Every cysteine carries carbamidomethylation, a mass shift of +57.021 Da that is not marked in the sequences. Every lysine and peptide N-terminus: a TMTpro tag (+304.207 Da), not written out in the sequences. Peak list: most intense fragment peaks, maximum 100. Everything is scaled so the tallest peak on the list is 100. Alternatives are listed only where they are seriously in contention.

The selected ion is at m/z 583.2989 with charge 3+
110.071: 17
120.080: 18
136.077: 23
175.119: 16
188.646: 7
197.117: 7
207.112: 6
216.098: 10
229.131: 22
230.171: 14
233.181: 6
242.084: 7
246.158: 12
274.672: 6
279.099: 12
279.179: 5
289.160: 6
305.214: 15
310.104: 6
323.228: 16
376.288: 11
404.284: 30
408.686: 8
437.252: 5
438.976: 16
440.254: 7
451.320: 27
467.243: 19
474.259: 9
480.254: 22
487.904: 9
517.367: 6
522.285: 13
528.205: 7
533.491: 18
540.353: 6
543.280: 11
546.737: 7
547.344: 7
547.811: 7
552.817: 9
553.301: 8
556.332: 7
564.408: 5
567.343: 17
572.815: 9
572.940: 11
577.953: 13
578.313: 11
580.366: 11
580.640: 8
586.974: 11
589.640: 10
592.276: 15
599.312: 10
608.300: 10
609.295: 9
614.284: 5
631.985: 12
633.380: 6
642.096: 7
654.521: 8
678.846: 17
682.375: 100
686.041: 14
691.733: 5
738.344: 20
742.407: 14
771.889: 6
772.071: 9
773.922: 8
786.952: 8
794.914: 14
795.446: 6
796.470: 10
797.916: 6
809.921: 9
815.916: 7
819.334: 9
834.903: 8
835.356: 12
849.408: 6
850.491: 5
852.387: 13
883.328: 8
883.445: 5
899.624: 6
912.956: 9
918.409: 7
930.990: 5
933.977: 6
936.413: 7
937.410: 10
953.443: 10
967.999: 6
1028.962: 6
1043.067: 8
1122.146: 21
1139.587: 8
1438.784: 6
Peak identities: 120.080 immonium F | 136.077 immonium Y | 175.119 y1 | 197.117 y3++ | 229.131 y2-NH3 | 246.158 y2 | 305.214 intact tag | 376.288 a1 | 404.284 b1 | 480.254 y4 | 567.343 b2 | 592.276 y5-NH3 | 609.295 y5 | 682.375 b3 | 738.344 y6 | 795.446 b4 | 835.356 y7-NH3 | 852.387 y7 | 936.413 y8-NH3 | 953.443 y8 | 1139.587 b7
ID: VYDITNEESFAR, probability 0.99
Mass error: -0.0 ppm
Protein match: Ras-related protein Rab-5A (RAB5A, P20339)
Position in protein: 99-110
Protein's organism: Homo sapiens
Cleavage: one end was not made by the enzyme
Order taken from the database: none

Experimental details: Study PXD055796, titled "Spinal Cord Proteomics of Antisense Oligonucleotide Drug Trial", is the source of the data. The analysed material came from Homo sapiens. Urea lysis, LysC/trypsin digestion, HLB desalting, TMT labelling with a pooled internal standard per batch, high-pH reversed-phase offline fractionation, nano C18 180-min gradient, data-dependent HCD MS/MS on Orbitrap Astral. Experimental condition: run type: fraction series; material: spinal cord tissue; extract: high-pH reversed-phase peptide fraction; fraction: 55. Proteins were subjected to digestion with trypsin. Note that the data were acquired on Orbitrap Astral with HCD fragmentation.